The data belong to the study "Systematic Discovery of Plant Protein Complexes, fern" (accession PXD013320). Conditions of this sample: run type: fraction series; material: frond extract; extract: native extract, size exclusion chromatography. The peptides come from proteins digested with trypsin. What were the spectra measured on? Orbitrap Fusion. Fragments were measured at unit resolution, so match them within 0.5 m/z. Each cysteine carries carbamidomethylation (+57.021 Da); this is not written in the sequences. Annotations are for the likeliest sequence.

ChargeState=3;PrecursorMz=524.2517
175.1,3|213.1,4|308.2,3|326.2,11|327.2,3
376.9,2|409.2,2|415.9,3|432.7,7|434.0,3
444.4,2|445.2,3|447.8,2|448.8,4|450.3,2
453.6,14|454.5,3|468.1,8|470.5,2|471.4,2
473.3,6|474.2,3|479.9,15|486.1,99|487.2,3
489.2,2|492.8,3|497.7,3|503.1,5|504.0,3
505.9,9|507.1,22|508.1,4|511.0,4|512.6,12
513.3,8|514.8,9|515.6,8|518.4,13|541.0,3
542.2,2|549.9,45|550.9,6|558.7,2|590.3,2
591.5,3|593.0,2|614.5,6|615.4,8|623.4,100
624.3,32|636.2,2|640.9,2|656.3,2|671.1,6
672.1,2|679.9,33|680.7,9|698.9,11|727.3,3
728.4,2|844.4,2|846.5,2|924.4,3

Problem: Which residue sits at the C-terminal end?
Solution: R, arginine.

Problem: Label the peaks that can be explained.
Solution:
175.1 → y1 +R
590.3 → y5
727.3 → y6 +H
432.7 → y7 2+ +H
549.9 → y9 2+ +YA
623.4 → y10 2+ +F
679.9 → y11 2+ +I
453.6 → y11 3+
486.1 → y12 3+ +P
213.1 → b2 +DP
326.2 → b3 +I
473.3 → b4 +F
844.4 → b7 +YAH
698.9 → b12 2+
308.2 → b3-H2O
518.4 → prec-H2O 3+

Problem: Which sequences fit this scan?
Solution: DPIFYAHHSNVDR, near certain, 99%

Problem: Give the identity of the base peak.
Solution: At m/z 623.4 the ion is y10 2+, which denotes the last 10 residues (FYAHHSNVDR), charge 2+.

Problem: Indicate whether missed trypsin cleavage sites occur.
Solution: No missed sites.